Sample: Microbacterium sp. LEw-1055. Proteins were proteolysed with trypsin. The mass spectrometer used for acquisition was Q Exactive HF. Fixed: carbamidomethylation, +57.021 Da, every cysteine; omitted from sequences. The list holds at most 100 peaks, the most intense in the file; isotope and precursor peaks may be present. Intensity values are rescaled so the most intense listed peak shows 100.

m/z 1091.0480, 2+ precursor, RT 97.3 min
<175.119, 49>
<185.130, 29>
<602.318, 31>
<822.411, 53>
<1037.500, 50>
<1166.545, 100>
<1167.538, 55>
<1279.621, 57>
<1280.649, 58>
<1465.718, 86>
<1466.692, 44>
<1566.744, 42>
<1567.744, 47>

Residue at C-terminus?
Arginine [R].

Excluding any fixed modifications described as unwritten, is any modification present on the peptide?
No, none to report.

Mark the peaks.
1166.545 = y10, 1465.718 = y12, 1279.621 = y11, 1167.538 = y10 isotope, 822.411 = y7, 1037.500 = y9, 175.119 = y1, 1567.744 = y13 isotope, 1566.744 = y13, 602.318 = y5, 185.130 = b2

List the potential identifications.
#1 LASETLTWLETNGYAEQVR - 0.99

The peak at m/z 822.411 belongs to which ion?
For m/z 822.411, the assignment is y7: the last 7 residues (GYAEQVR), charge 1+.

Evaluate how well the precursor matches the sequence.
With a calculated m/z of 1091.0448, the error comes to +3.0 ppm.